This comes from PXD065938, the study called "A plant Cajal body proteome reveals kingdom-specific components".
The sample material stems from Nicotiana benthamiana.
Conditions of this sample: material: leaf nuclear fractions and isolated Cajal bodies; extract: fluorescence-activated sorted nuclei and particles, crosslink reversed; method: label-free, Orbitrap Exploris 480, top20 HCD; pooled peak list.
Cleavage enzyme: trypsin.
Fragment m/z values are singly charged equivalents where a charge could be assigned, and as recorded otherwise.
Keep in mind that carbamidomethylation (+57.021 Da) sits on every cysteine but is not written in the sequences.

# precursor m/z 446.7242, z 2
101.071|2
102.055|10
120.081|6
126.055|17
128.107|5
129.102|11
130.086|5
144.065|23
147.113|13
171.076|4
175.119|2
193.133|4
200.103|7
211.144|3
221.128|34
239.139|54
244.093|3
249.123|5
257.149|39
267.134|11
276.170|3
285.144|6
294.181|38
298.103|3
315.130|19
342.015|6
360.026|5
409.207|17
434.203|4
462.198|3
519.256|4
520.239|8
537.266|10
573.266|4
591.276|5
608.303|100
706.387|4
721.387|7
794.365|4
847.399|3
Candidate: (+42.01)-EIAQDFK 90%
Chemical formula: C40H61N9O14 | Precursor mass error: +0.1 ppm | Share of listed intensity explained: 68% | Observed mass: 891.434 Da | Order not fixed by the main ion series: none
Matched peaks: 101.071 (Q immonium) | 102.055 (E immonium) | 120.081 (F immonium) | 129.102 (y1-H2O) | 130.086 (y1-NH3) | 144.065 (a1) | 147.113 (y1) | 200.103 (internal AQ) | 244.093 (internal QD) | 257.149 (a2) | 267.134 (b2-H2O) | 276.170 (y2-H2O) | 285.144 (b2) | 294.181 (y2) | 315.130 (internal AQD) | 409.207 (y3) | 462.198 (internal AQDF) | 519.256 (y4-H2O) | 520.239 (y4-NH3) | 537.266 (y4) | 591.276 (y5-NH3) | 608.303 (y5) | 721.387 (y6)